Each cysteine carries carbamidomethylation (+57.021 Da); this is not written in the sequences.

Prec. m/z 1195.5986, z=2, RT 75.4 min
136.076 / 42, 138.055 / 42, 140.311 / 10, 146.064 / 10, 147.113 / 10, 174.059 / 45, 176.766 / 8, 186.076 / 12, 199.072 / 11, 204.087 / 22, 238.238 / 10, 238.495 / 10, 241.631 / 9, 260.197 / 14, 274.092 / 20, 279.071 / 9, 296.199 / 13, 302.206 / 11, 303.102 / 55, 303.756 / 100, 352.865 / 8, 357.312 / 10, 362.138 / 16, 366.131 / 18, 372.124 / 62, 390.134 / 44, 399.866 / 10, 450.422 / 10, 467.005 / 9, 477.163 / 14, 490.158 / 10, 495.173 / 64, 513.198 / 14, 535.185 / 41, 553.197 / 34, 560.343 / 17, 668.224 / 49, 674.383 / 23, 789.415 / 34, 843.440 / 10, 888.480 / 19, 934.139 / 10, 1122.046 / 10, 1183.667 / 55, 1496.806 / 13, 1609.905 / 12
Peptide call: (+42.01)-MESYDIIANQPVVVDNGSGVIK
Chance of being right: 99%
Modifications: acetylation on the N-terminus | Chemical formula: C104H168N26O36S | Theoretical neutral mass: 2389.1835 Da | Error: -0.4 ppm | Explained intensity: 64% | Protein: Actin related protein 1B (ACTR1B, F7DZD7) | Residues: 1-22 | Precursor neutral mass: 2389.183 Da | Order not shown by the fragments: A8-Q10, P11-V13, G17-V20
Ion assignments:
ion	m/z
y1	147.113
y2	260.197
y6	560.343
y7	674.383
y8	789.415
y9	888.480
y12	1183.667
y15	1496.806
y16	1609.905
b1	174.059
b2	303.102
b3	390.134
b4	553.197
b5	668.224
b3-H2O	372.124
b4-H2O	535.185
a1	146.064
a3	362.138
int(PVV)	296.199
int(SYD)	366.131
int(ESYD)	495.173
imm. Y	136.076

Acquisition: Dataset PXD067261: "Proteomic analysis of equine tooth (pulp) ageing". The sample comes from Equus caballus. The sample: material: dental pulp of cheek tooth; extract: guanidine hydrochloride extract. Digestion was done with trypsin. MS instrument: Q Exactive HF.